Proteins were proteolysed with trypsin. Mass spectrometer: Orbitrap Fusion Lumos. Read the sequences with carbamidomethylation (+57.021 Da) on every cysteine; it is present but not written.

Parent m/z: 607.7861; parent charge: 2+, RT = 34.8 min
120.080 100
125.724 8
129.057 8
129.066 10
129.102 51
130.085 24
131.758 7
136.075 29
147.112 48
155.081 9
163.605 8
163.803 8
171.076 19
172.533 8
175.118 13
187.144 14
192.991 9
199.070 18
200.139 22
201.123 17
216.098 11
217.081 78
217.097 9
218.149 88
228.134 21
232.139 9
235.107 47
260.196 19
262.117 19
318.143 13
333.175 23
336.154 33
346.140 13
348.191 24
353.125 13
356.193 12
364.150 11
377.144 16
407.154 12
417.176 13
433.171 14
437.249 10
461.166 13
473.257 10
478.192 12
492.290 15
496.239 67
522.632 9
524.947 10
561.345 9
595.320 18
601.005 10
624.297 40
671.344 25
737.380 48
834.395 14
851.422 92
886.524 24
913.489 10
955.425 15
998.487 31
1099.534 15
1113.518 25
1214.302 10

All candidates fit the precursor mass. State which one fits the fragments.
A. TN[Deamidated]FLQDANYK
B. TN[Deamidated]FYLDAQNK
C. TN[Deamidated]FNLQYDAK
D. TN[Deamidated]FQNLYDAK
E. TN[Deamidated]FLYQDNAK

Answer: C
b and y ion matches: 6 for A, 6 for B, 12 for C, 9 for D and 7 for E.

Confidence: 0.99
Peaks accounted for: 120.080 (imm(F)); 851.422 (y7+); 218.149 (y2+); 217.081 (b2+); 496.239 (y4+); 129.102 (y1-H2O+); 737.380 (y6+); 147.112 (y1+); 624.297 (y5+); 336.154 (a3+); 998.487 (y8+); 136.075 (imm(Y)); 1113.518 (y9+); 130.085 (y1-NH3+); 333.175 (y3+); 200.139 (y2-H2O+); 228.134 (internal NL); 262.117 (internal FN); 199.070 (b2-H2O+); 201.123 (y2-NH3+); 377.144 (internal N[Deamidated]FN); 834.395 (y7-NH3+); 461.166 (b4-NH3+); 346.140 (b3-H2O+); 478.192 (b4+); 356.193 (internal NLQ); 407.154 (internal QYD); 364.150 (b3+)